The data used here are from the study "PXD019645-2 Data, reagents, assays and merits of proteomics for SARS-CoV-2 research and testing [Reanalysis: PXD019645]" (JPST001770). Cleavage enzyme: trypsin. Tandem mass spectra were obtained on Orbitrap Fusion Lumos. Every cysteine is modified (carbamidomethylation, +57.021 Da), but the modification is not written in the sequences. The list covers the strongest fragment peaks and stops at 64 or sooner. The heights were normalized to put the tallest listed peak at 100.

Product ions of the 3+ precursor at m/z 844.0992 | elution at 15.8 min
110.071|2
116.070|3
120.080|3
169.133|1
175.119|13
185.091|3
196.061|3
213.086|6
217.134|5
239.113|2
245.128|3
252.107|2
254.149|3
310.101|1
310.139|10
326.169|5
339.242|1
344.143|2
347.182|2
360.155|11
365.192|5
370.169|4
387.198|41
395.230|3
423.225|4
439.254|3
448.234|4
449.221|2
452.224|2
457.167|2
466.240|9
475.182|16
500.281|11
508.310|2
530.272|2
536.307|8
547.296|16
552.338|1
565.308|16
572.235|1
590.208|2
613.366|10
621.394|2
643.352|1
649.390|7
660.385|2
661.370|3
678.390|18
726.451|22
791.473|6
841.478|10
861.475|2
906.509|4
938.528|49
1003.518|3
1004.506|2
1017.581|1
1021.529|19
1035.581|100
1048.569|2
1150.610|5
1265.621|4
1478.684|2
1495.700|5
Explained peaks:
m/z 175.119: y1 +R
m/z 387.198: y3 +PD
m/z 500.281: y4 +I
m/z 613.366: y5 +L
m/z 726.451: y6 +L
m/z 841.478: y7 +D
m/z 938.528: y8 +P
m/z 1035.581: y9 +P
m/z 1150.610: y10 +D
m/z 365.192: b3 +INH
m/z 466.240: b4 +T
m/z 565.308: b5 +V
m/z 678.390: b6 +I
m/z 791.473: b7 +L
m/z 906.509: b8 +D
m/z 1021.529: b9 +D
m/z 1495.700: b13
m/z 370.169: y3-NH3
m/z 347.182: b3-H2O
m/z 547.296: b5-H2O
m/z 660.385: b6-H2O
m/z 661.370: b6-NH3
m/z 1003.518: b9-H2O
m/z 1004.506: b9-NH3
m/z 1478.684: b13-NH3
m/z 185.091: int(DP-CO)
m/z 213.086: int(DP)
m/z 217.134: int(PF-CO)
m/z 239.113: int(HT)
m/z 245.128: int(PF)
m/z 252.107: int(NH)
m/z 310.139: int(DPP)
m/z 326.169: int(PDL)
m/z 344.143: int(LDD)
m/z 360.155: int(DPF)
m/z 423.225: int(PPDL)
m/z 439.254: int(PDLL)
m/z 452.224: int(NHTV)
m/z 475.182: int(DDPF)
m/z 536.307: int(PPDLL)
m/z 552.338: int(PDLLI)
m/z 572.235: int(PFDDP)
m/z 649.390: int(PPDLLI)
m/z 110.071: H immonium
m/z 120.080: F immonium
Shortlist: {"INHTVILDDPFDDPPDLLIPDR": "99%"}
Mods: none
Share of listed intensity explained: 92%
Backbone bonds with an ion: 16 of 21
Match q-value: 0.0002
Observed mass: 2529.276 Da